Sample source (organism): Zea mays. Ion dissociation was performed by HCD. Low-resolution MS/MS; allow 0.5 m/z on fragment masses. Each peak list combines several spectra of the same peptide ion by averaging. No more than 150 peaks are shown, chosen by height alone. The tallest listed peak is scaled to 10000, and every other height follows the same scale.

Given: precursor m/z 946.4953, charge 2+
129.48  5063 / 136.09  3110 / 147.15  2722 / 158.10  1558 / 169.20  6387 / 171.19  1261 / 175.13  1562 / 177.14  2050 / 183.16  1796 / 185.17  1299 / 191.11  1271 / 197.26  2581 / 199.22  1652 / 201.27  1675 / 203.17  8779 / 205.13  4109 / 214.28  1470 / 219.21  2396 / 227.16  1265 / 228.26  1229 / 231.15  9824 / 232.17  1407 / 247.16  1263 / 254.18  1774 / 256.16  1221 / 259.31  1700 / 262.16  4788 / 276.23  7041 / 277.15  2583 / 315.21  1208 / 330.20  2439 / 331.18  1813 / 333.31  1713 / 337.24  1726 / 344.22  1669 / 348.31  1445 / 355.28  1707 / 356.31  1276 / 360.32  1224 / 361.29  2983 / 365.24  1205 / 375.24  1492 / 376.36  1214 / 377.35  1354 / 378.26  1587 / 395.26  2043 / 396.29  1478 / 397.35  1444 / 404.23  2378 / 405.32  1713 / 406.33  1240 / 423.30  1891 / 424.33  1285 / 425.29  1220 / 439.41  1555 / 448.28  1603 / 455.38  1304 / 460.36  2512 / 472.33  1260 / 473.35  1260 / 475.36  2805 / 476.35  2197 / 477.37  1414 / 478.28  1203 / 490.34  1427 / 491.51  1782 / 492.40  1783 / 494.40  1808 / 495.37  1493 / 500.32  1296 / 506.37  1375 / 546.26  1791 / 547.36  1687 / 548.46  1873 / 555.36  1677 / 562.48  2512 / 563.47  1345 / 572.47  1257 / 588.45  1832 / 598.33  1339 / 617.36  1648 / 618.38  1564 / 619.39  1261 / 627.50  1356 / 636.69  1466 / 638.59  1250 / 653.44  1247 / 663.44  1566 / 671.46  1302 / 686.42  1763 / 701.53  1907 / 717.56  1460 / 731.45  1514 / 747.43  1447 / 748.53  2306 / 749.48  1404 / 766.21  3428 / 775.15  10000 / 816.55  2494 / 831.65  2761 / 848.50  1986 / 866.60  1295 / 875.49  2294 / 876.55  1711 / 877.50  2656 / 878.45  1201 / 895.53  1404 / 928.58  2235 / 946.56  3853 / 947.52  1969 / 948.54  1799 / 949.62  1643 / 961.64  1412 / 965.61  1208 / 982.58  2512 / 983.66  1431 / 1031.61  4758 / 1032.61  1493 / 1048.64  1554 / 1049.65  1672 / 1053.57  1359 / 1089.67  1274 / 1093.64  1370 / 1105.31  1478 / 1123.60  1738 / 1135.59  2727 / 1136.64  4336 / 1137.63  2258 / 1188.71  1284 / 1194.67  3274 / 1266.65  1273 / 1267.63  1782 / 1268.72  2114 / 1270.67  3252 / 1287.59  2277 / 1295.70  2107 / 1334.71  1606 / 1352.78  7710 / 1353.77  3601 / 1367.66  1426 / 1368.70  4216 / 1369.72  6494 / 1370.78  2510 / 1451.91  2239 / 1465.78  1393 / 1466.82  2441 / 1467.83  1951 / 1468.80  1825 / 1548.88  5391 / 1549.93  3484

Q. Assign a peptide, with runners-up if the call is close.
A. MVIPVGTYSQDLQVVDK
Estimated confidence: very high

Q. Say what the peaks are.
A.
m/z 147.15: y1+
m/z 262.16: y2+
m/z 361.29: y3+
m/z 460.36: y4+
m/z 588.45: y5+
m/z 701.53: y6+
m/z 816.55: y7+
m/z 1031.61: y9+
m/z 1194.67: y10+
m/z 1295.70: y11+
m/z 1352.78: y12+
m/z 1451.91: y13+
m/z 1548.88: y14+
m/z 775.15: y14++
m/z 831.65: y15++
m/z 231.15: b2+
m/z 344.22: b3+
m/z 1334.71: y12-H2O+
m/z 423.30: b4-H2O+
m/z 203.17: a2+
m/z 136.09: Y immonium
m/z 1032.61: y9+ M+1
m/z 1353.77: y12+ M+1
m/z 1549.93: y14+ M+1

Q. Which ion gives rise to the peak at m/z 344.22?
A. The ion observed at m/z 344.22 is b3+. It represents the first 3 residues (MVI), charge 1+.

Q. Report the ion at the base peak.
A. m/z 775.15 corresponds to y14++, i.e. the last 14 residues (PVGTYSQDLQVVDK), charge 2+.

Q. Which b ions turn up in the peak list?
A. b2 and b3.

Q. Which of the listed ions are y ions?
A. y1, y2, y3, y4, y5, y6, y7, y9, y10, y11, y12, y13, y14 and y15.